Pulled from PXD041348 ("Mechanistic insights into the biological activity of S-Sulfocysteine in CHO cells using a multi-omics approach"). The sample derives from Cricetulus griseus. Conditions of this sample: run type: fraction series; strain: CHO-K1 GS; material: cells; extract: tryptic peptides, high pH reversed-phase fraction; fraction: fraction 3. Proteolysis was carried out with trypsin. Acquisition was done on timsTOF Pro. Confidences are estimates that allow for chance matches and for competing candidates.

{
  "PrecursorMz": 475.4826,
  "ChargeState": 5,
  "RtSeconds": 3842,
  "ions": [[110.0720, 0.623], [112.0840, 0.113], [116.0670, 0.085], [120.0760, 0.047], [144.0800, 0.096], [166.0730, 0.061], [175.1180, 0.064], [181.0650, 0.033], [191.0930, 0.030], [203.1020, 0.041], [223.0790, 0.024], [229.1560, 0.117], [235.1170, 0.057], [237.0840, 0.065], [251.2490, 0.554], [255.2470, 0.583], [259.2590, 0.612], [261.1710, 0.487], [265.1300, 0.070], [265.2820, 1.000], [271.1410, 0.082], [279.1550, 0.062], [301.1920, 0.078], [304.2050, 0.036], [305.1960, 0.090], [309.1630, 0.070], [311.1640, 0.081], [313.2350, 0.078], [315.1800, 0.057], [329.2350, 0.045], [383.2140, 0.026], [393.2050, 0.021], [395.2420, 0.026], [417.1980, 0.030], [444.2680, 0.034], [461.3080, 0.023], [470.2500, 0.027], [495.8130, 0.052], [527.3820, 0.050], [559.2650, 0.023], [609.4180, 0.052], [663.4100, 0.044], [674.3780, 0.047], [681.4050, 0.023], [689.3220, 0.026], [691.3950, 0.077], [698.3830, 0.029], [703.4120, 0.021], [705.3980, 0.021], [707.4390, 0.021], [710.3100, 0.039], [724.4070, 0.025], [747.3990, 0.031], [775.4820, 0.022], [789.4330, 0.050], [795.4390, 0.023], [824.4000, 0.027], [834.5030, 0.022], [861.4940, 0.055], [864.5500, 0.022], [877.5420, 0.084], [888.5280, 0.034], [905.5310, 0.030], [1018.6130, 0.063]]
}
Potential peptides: {"(tmtpro)-RTEITIVK(tmtpro)PQESAHR": "very high, 99%"}
Calculated monoisotopic mass: 2372.3785 Da
Share of listed intensity explained: 19%
Bonds covered: 8 of 14
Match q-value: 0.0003
Matched peaks: 110.0720 (H immonium), 877.5420 (a5), 691.3950 (b3), 175.1180 (y1), 1018.6130 (b6), 674.3780 (b3-NH3), 663.4100 (a3), 710.3100 (y6-NH3), 444.2680 (b5-H2O++), 888.5280 (b5-NH3), 905.5310 (b5), 470.2500 (y4), 824.4000 (y7), 383.2140 (y3), 461.3080 (b1), 775.4820 (b8++)